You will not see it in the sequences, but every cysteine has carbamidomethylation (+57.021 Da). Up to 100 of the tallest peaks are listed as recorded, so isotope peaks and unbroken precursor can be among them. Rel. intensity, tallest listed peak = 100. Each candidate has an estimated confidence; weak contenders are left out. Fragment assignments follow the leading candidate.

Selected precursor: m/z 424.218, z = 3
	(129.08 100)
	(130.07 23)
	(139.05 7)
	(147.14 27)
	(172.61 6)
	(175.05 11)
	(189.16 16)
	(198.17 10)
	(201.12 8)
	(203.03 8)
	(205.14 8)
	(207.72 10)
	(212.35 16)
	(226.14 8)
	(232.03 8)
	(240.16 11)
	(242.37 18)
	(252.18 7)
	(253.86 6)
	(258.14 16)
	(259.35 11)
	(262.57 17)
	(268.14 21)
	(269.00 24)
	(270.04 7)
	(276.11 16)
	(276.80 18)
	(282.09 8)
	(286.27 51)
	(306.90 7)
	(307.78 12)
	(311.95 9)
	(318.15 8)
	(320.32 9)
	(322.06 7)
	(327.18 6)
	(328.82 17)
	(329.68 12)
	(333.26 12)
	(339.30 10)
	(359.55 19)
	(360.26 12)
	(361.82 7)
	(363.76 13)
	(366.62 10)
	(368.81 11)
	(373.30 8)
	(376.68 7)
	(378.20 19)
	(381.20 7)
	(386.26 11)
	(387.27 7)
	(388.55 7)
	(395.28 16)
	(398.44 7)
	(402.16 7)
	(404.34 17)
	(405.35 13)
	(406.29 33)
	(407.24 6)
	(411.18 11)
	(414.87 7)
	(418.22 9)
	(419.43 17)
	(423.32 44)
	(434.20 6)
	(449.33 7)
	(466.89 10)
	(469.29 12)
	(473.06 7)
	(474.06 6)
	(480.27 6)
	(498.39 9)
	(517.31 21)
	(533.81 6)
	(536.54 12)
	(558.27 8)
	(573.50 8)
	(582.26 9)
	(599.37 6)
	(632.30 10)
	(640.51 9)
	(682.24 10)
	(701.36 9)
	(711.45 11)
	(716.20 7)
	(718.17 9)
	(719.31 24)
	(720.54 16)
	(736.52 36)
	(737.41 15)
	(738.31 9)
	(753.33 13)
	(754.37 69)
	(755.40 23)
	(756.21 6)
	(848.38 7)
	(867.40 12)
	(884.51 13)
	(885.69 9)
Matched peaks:
- y1-H2O, 129.08
- y1, 147.14
- b3 2+, 212.35
- a2 or y2-H2O, 258.14
- y2, 276.11
- b4 2+, 276.80
- b2, 286.27
- b5 2+, 320.32
- y6 2+, 360.26
- y3-H2O, 386.26
- a3, 395.28
- y3, 404.34
- b3-NH3, 406.29
- b3-NH3 13C, 407.24
- b7 2+, 434.20
- b8 2+, 498.39
- y4, 517.31
- y5, 632.30
- y6, 719.31
- b6, 754.37
- b6 13C, 755.40
- y7, 848.38
- b7, 867.40
Proposed sequence: ERHESDLKEK [99%]
Explained intensity: 38%
Neutral mass: 1269.632 Da
Order not fixed by the main ion series: E1-R2

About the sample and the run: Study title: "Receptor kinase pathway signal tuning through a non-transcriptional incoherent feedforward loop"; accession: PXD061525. The sample derives from Arabidopsis thaliana. Conditions of this sample: treatment: CLE45 peptide; material: roots; dose: 20 nM; time: 3 h treatment; extract: anti-GFP immunoprecipitate, gel lane 15-250 kDa. The peptides result from digestion with trypsin. The instrument in this experiment was Orbitrap Fusion. Fragment masses are of low resolution, good to about 0.5 m/z.